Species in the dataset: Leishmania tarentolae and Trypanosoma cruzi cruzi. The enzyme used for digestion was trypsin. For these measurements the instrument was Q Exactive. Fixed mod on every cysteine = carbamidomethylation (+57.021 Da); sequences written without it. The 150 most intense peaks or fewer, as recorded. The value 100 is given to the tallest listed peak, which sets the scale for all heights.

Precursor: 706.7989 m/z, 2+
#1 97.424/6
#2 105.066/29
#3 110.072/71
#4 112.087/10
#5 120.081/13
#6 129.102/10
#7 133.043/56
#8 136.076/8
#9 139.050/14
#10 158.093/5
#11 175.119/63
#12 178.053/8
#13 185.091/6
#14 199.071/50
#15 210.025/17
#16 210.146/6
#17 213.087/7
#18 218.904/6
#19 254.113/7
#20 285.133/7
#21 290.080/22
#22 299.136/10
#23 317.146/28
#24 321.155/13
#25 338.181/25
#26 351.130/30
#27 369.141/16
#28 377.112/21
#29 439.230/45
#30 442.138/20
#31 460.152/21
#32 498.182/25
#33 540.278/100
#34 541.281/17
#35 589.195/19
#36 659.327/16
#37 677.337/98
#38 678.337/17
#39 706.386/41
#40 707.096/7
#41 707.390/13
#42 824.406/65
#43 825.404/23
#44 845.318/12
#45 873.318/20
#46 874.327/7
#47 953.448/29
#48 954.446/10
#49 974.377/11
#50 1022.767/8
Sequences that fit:
1. [-17.0265]-QTSCEFHTTYR	0.99
PTMs: cyclisation to pyroglutamate on the N-terminus
Elemental formula: C60H85N17O21S
Error: +0.4 ppm
Intensity explained: 71%
Backbone bonds with an ion: 8 of 10
From protein: Uncharacterized protein (LtaPh_3300100, A0A640KW45)
Position in protein: 429-439
Taxon: Leishmania tarentolae
Measured neutral mass: 1411.583 Da
Fragment ions: y1+ = 175.119, y2+ = 338.181, y3+ = 439.230, y4+ = 540.278, y5+ = 677.337, y6+ = 824.406, y7+ = 953.448, b2+ = 213.087, b4+ = 460.152, b5+ = 589.195, b7+ = 873.318, b8+ = 974.377, y1-NH3+ = 158.093, y2-NH3+ = 321.155, y5-H2O+ = 659.327, b4-H2O+ = 442.138, a2+ = 185.091, int. FH = 285.133, int. CE = 290.080, int. SCE = 377.112, Imm-H = 110.072, Imm-R-NH3 = 112.087, Imm-F = 120.081, Imm-C(cam) = 133.043, Imm-Y = 136.076, y4+ 13C = 541.281, y5+ 13C = 678.337, y6+ 13C = 825.404, b7+ 13C = 874.327, y7+ 13C = 954.446